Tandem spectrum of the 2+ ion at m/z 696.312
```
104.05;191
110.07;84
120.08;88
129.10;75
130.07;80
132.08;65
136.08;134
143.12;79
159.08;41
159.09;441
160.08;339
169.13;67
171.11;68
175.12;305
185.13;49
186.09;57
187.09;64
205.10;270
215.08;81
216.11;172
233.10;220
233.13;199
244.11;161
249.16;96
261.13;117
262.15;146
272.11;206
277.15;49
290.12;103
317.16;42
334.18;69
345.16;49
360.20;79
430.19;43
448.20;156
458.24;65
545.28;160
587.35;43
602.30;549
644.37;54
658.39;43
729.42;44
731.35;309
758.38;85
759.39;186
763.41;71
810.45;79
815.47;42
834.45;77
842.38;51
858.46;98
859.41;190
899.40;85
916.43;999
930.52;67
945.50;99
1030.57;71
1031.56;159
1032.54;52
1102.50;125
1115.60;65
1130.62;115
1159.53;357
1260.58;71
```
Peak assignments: imm(M) 104.05 | int. TG 159.08 | imm(W) 159.09 | y1 175.12 | int. GQ 186.09 | a2 205.10 | b2-H2O 215.08 | int. GW-CO 216.11 | b2 233.10 | int. GW 244.11 | y2 262.15 | b3-H2O 272.11 | b3 290.12 | int. TGW 345.16 | y4 545.28 | y5 602.30 | y6 731.35 | y7-NH3 842.38 | y7 859.41 | y8-NH3 899.40 | y8 916.43 | y9 1102.50 | y10 1159.53 | y11 1260.58
Possible identities: {"MTGWGQEGPWSR": 0.99}
Theoretical neutral mass: 1390.6088 Da
Share of listed intensity explained: 60%
Bonds covered: 10 of 11
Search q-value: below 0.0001
Species: Frankia alni
Precursor neutral mass: 1390.609 Da
Residues the ladder does not order: P9-W10

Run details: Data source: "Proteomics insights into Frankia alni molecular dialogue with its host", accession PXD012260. The material is from Frankia alni ACN14a. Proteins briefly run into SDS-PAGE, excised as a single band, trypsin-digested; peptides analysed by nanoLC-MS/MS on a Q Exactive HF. Sample details: strain: ACN14a. enzyme=trypsin.